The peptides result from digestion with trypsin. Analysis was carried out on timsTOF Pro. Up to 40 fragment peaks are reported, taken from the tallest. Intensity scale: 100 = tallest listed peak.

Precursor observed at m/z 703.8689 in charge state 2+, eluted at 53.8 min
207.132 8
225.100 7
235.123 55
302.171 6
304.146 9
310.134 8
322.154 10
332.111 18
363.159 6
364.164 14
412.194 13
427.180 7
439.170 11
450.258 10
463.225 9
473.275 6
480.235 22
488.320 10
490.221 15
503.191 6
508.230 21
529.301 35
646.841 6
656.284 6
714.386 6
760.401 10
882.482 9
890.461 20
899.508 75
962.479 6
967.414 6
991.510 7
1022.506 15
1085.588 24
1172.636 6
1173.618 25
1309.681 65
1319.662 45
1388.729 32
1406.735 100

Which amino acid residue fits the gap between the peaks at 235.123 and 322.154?
That is a gap of 87.031, so it matches serine (S) (residue mass 87.032).

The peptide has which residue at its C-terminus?
R, arginine.

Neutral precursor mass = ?
1405.723 Da, the result of (m/z minus 1.00728) times 2.

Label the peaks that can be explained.
488.320 = y4+; 899.508 = y7+ +PWQ; 450.258 = y7++; 1085.588 = y8+ +W; 1172.636 = y9+ +S; 1309.681 = y10+ +H; 235.123 = b2+ +PH; 322.154 = b3+ +S; 508.230 = b4+ +W; 882.482 = y7-NH3+; 646.841 = y10-NH3++; 304.146 = b3-H2O+; 490.221 = b4-H2O+; 480.235 = a4+; 1406.735 = p+; 225.100 = internal-HS

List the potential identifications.
PHSWPWQISLR
Conf.: 0.99
Not ruled out: none

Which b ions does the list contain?
b2, b3 and b4.